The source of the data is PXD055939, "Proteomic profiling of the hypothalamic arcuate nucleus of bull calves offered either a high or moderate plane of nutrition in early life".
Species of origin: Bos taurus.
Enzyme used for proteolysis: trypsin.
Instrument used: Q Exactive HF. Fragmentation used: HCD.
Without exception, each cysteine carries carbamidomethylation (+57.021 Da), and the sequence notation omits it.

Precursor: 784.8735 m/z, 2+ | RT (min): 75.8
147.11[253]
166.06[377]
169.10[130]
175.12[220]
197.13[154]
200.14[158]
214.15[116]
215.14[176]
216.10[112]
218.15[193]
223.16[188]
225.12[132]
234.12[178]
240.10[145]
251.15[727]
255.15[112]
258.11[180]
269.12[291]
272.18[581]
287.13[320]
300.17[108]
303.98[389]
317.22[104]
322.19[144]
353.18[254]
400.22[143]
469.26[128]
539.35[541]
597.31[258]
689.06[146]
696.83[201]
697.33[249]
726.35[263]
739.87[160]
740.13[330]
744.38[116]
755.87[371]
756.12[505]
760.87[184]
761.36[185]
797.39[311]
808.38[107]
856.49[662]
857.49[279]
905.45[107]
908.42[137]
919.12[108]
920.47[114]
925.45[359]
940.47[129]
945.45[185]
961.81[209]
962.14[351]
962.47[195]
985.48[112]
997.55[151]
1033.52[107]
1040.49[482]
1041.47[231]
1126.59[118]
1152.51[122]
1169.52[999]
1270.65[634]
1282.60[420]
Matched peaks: 175.12 -> y1 | 322.19 -> y2 | 469.26 -> y3 | 597.31 -> y4 | 726.35 -> y5 | 797.39 -> y6 | 925.45 -> y7 | 1040.49 -> y8 | 1169.52 -> y9 | 1282.60 -> y10 | 287.13 -> b3 | 400.22 -> b4 | 908.42 -> y7-17 | 1152.51 -> y9-17 | 696.83 -> y11-18^2 | 697.33 -> y11-17^2 | 269.12 -> b3-18
Possible identities:
* ASQIEDQAEQFFR: almost certain, 99%
Modified residues: none
Elemental formula: C68H101N19O24
Share of listed intensity explained: 31%
Bond coverage: 10 of 12
Neutral mass: 1567.732 Da
Termini: one end was not made by the enzyme